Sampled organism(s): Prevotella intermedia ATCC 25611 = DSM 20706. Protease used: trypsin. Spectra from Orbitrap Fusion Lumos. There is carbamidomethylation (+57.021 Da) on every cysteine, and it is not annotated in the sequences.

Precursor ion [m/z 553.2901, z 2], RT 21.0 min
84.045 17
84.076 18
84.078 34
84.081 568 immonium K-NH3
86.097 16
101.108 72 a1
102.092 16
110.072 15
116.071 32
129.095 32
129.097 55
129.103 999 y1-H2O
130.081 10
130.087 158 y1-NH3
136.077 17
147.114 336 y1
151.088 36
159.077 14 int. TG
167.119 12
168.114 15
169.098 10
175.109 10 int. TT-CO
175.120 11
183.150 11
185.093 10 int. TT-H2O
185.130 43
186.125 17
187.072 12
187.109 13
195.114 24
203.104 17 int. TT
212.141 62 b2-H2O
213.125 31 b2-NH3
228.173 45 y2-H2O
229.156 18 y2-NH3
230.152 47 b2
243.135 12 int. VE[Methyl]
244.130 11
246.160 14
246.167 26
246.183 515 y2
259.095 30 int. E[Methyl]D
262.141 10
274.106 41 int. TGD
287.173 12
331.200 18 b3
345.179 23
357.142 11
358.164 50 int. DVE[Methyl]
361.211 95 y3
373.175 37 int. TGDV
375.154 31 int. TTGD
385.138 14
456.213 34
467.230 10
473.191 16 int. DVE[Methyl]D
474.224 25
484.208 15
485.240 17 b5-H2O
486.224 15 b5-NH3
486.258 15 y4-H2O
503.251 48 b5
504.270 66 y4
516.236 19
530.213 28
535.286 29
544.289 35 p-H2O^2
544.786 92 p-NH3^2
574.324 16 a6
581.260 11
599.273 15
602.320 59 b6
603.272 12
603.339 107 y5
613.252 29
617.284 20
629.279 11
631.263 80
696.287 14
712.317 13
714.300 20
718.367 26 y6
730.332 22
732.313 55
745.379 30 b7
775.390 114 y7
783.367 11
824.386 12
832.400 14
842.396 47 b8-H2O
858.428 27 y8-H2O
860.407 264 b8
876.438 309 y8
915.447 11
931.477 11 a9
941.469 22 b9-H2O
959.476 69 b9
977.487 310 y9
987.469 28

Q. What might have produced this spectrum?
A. KTTGDVE[Methyl]DVK, 90%

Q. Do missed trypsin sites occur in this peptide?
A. Uncut after K1; total 1.

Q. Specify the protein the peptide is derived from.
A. Outer membrane protein beta-barrel domain-containing protein (CTI18_09685, A0A2G8I6R5), residues 140 to 149; it is shared, with other genes numbering 4.